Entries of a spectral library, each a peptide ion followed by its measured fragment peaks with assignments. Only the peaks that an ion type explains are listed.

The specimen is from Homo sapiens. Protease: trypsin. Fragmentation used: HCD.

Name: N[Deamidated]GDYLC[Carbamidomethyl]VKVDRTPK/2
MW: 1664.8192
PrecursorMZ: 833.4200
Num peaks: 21
129.102 100 y1-H2O
130.086 8 y1-NH3
136.076 31 immonium Y
147.113 5 y1
173.056 5 b2
226.156 6 y2-H2O
244.166 14 y2
288.083 37 b3
423.150 17 a4
451.145 19 b4
501.316 16 y4
536.235 13 a5
551.806 5 y9++
564.230 6 b5
608.351 5 y10++
616.337 13 y5
715.409 25 y6
824.408 5 precursor-H2O++
843.504 33 y7
942.560 13 y8
1102.609 25 y9
Assignment confidence: 99%

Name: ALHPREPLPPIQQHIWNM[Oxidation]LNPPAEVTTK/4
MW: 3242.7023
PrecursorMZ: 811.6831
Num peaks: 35
101.072 9 immonium Q
110.072 60 immonium H
129.102 46 y1-H2O
130.087 14 y1-NH3
147.113 21 y1
157.133 8 a2
173.129 18 internal VT-CO
201.124 12 internal VT
248.161 8 y2
298.140 9 internal PAE
304.178 15 b3-H2O
322.187 30 b3
349.208 11 y3
373.207 12 y7++
395.193 19 internal PPAE
401.224 11 b7++
421.734 29 y8++
448.276 10 y4
457.763 15 b8++
480.256 8 internal PREP
494.259 15 internal PPAEV
506.292 14 b9++
577.319 10 y5
593.342 14 internal PREPL
648.354 13 y6
701.374 12 internal PPIQQH
704.378 16 b6
745.407 34 y7
807.944 15 b14++
824.445 9 y8-H2O
842.462 100 y8
864.484 8 b15++
886.529 31 a8
914.520 67 b8
956.508 16 y9
Assignment confidence: 99%